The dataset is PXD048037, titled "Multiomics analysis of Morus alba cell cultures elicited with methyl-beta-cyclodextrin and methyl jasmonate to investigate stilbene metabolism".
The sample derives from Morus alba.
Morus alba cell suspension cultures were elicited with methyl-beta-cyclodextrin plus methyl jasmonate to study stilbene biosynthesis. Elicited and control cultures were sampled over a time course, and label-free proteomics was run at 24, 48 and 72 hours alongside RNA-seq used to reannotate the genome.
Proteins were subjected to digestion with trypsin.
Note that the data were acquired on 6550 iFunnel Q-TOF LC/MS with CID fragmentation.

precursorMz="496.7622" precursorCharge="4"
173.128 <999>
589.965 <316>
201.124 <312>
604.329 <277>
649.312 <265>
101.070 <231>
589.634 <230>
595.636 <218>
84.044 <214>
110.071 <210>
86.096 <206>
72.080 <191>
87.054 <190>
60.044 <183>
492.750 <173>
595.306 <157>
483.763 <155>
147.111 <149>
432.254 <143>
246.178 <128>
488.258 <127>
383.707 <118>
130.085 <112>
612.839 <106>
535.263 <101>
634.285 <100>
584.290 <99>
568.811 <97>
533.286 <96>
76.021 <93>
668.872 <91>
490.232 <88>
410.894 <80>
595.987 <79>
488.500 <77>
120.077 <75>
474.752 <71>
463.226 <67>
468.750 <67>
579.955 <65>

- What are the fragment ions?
    147.111 y1
  246.178 y2
  432.254 y3
  535.263 y4
  649.312 y5
  595.306 y15 3+
  201.124 b2
  483.763 b8 2+
  533.286 b9 2+
  568.811 b10 2+
  604.329 b11 2+
  130.085 y1-NH3
  474.752 b8-H2O 2+
  60.044 a1
  173.128 a2
  72.080 V immonium
  84.044 Q-NH3 immonium
  86.096 L/I immonium
  87.054 N immonium
  101.070 Q immonium
  110.071 H immonium
  595.636 y15 3+ 13C

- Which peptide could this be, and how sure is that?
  {"SLLRPDFHVAAQNCWVK": "99%"}

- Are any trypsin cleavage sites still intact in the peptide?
  No.